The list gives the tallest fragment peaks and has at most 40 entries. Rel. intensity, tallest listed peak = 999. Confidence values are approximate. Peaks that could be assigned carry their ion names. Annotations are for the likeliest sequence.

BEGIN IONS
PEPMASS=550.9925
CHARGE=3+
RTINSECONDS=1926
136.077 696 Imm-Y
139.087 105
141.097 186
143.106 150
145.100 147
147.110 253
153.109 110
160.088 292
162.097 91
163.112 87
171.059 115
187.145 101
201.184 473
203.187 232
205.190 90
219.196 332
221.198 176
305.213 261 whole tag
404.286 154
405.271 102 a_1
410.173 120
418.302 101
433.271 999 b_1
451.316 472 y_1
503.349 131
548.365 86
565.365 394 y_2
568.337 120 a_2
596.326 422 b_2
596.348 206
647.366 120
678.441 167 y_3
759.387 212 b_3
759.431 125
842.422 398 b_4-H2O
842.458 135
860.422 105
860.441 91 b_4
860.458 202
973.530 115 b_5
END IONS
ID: (+304.21)-QYYTLLNK(+304.21), 99%
Modifications: an iTRAQ 8-plex tag on the N-terminus and an iTRAQ 8-plex tag on K8
Chemical formula: C63[13C]14H123N17[15N]2O20
Error: -2.7 ppm
Share of listed intensity explained: 50%
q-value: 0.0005
Neutral mass: 1649.956 Da
Order taken from the database: none

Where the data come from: Origin (species): Mus musculus. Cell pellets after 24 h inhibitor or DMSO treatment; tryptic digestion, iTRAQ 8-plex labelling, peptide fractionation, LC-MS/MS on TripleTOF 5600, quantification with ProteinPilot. The sample: material: cultured fibroblast cells; time: 24 h treatment; medium: DMEM with 10% fetal bovine serum; mixed in run: normal NIH-3T3 and Ras-transformed NIH-3T3 cells treated with vehicle (DMSO), geldanamycin, PU-H71 or pochoxime A. Proteins were proteolysed with trypsin. For these measurements the instrument was TripleTOF 5600.